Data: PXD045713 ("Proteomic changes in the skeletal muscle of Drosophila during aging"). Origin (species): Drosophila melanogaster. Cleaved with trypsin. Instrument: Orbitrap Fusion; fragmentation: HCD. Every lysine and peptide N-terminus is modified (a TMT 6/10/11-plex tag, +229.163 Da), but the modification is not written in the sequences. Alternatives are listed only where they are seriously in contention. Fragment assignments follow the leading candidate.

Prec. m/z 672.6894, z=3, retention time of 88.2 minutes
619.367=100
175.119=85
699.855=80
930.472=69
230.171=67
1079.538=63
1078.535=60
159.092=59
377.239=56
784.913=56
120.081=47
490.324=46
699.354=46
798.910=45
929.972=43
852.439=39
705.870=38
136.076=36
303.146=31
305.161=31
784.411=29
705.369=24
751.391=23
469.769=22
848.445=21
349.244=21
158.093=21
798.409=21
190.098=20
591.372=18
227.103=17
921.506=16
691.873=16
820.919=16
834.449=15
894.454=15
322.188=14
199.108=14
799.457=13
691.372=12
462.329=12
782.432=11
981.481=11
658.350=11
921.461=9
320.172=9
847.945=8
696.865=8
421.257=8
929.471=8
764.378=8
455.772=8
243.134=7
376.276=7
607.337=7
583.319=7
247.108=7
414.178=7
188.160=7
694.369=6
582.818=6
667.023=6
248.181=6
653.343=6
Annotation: 175.119 [y1 +R], 322.188 [y2 +F], 421.257 [y3 +V], 607.337 [y4 +W], 694.369 [y5 +S], 751.391 [y6 +G], 852.439 [y7 +T], 981.481 [y8 +E], 1078.535 [y9 +P], 699.354 [y11^2 +YR], 377.239 [b1 +F], 490.324 [b2 +I], 619.367 [b3 +E], 782.432 [b4 +Y], 469.769 [b5^2 +R], 582.818 [b7^2 +PE], 705.369 [b10^2 +TGS], 798.409 [b11^2 +W], 847.945 [b12^2 +V], 158.093 [y1-NH3], 305.161 [y2-NH3], 921.506 [b5-NH3], 653.343 [b9-NH3^2], 349.244 [a1], 462.329 [a2], 591.372 [a3], 667.023 [precursor-NH3^3], 199.108 [int(PE-CO)], 227.103 [int(PE)], 243.134 [int(IE)], 320.172 [int(YR)], 120.081 [imm(F)], 136.076 [imm(Y)], 159.092 [imm(W)], 230.171 [cleaved tag], 583.319 [b7^2 M+1], 705.870 [b10^2 M+1], 1079.538 [y9 M+1]
Top hit: FIEYRPETGSWVFR
Certainty: 99%
Mods: only the fixed ones
Molecular formula: C93[13C]4H139N22[15N]O24
Calculated monoisotopic mass: 2015.0468 Da
Precursor error: -0.2 ppm
Bond coverage: 13 of 13
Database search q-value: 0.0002
Protein match: Nuclear pore complex protein Nup98-Nup96 (Nup98-96, Q9VCH5)
Species: Drosophila melanogaster
Precursor neutral mass: 2015.046 Da